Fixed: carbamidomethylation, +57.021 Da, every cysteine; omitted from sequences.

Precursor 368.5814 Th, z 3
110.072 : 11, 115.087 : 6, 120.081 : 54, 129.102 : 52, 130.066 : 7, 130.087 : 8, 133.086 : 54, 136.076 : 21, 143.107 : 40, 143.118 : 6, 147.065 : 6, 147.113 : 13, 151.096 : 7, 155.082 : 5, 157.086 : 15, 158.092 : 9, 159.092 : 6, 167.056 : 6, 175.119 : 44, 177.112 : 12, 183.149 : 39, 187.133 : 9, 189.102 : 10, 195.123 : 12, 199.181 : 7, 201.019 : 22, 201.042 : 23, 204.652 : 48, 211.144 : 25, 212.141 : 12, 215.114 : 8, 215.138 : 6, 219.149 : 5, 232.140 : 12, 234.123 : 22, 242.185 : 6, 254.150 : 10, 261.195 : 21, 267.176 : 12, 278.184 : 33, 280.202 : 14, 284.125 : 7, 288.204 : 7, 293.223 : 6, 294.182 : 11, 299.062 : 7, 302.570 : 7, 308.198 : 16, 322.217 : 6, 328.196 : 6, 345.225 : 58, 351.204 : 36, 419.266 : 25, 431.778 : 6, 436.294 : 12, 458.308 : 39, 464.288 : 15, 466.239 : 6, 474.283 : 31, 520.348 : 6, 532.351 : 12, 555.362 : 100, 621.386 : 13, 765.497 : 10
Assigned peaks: 175.119 y1 +R; 232.140 y2 +G; 345.225 y3 +L; 458.308 y4 +L; 555.362 y5 +P; 278.184 y5++; 765.497 y7 +PI; 431.778 y8++ +P; 242.185 b2 +LK; 436.294 b4 +PP; 158.092 y1-NH3; 215.114 y2-NH3; 328.196 y3-NH3; 419.266 b4-NH3; 532.351 b5-NH3; 308.198 PPI internal
Candidates:
1. LKPPIPLLGR - 98%
Modifications: none
Mass error: -0.3 ppm
Explained intensity: 33%
Source protein: Cytochrome P450 monooxygenase (GEV33_006447, A0A8J6HKH3)
Residues: 460-469
Taxon: Tenebrio molitor

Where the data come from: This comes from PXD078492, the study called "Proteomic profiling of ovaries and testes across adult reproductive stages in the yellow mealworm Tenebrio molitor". The material is from Tenebrio molitor. Experimental condition: material: ovary; time: 1 days post-eclosion. The proteins had been digested by trypsin. Data were collected with HCD fragmentation on Q Exactive HF.